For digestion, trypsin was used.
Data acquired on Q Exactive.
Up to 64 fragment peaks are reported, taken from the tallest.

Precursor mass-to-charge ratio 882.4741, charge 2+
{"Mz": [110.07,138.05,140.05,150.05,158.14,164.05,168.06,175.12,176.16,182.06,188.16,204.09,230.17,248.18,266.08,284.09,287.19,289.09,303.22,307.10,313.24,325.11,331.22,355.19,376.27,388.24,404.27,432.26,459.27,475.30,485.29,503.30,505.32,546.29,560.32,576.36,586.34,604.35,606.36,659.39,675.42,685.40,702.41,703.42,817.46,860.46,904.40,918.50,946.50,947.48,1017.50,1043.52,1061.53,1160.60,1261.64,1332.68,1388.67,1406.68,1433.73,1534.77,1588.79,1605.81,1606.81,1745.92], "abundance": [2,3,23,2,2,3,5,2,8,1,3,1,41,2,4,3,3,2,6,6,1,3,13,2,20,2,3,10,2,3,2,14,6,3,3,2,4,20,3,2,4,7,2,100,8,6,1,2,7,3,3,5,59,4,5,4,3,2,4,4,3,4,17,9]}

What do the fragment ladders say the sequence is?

The precursor ion at m/z 882.4741 carries charge 2+, so its neutral mass is 1762.934 Da.

With water plus a proton (19.018) as the starting point, the y ladder from the C-terminus reads:
y1 376.27: +357.25 = K(+229.16)
y2 505.32: +129.05 = E
y3 606.36: +101.04 = T
y ion 947.48: +341.12 = a gap, not read here
y ion 1160.60: +213.12 = a gap that may be G + R, or N + V (this step gives no order)
y ion 1261.64: +101.04 = T
y ion 1332.68: +71.04 = A
y ion 1433.73: +101.05 = T
MH+ minus the last y ion: 330.21 = T with the terminal +229.16

b ladder from the N-terminus, baseline proton = 1.007:
b1 331.22: +330.21 = T with the terminal +229.16
b2 432.26: +101.04 = T
b3 503.30: +71.04 = A
b4 604.35: +101.05 = T
b5 703.42: +99.07 = V
b6 817.46: +114.04 = N
b7 946.50: +129.04 = E
b8 1061.53: +115.03 = D
b ion 1388.67: +327.14 = a gap, not read here
Interval from the last b ion to the full peptide (MH+ less H2O): 357.26 = K(+229.16)

Between the cleavages of b 1061.53 and y 606.36, by the precursor mass: 97.06 = P

The peptide matched here is (+229.16)-TTATVNEDPTEK(+229.16); its mass is calculated as 1762.935 Da.

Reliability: 0.99
Fragment annotation: 230.17 [whole tag] | 303.22 [a1+] | 331.22 [b1+] | 376.27 [y1+] | 404.27 [a2+] | 432.26 [b2+] | 475.30 [a3+] | 485.29 [b3-H2O+] | 503.30 [b3+] | 505.32 [y2+] | 576.36 [a4+] | 586.34 [b4-H2O+] | 604.35 [b4+] | 606.36 [y3+] | 675.42 [a5+] | 685.40 [b5-H2O+] | 703.42 [b5+] | 817.46 [b6+] | 918.50 [a7+] | 946.50 [b7+] | 947.48 [y6+] | 1043.52 [b8-H2O+] | 1061.53 [b8+] | 1160.60 [y8+] | 1261.64 [y9+] | 1332.68 [y10+] | 1388.67 [b11+] | 1433.73 [y11+]